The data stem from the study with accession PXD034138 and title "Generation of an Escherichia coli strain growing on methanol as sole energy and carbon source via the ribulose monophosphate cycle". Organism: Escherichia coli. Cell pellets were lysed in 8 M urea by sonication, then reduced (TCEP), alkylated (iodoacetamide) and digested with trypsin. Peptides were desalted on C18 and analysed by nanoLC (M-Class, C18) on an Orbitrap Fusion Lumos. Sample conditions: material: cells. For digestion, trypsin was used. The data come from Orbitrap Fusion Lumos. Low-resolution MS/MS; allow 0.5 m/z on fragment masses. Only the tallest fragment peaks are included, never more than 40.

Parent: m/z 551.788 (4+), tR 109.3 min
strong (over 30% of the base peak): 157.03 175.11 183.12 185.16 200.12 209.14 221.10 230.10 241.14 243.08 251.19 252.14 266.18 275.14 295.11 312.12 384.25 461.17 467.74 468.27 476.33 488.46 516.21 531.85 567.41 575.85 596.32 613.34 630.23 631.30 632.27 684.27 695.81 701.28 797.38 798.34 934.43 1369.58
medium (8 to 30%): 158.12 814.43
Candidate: KAAIDNAIHQAQELANGFHR 0.99
Matched intensity: 55%; Bond coverage: 15 of 19; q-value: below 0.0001; Organism: Escherichia coli
Ions assigned:
175.11: y1
312.12: y2
230.10: y3^2
516.21: y4
630.23: y5
701.28: y6
814.43: y7
200.12: b2
384.25: b4
613.34: b6
684.27: b7
797.38: b8
934.43: b9
467.74: b9^2
531.85: b10^2
567.41: b11^2
695.81: b13^2
157.03: y1-18
243.08: a3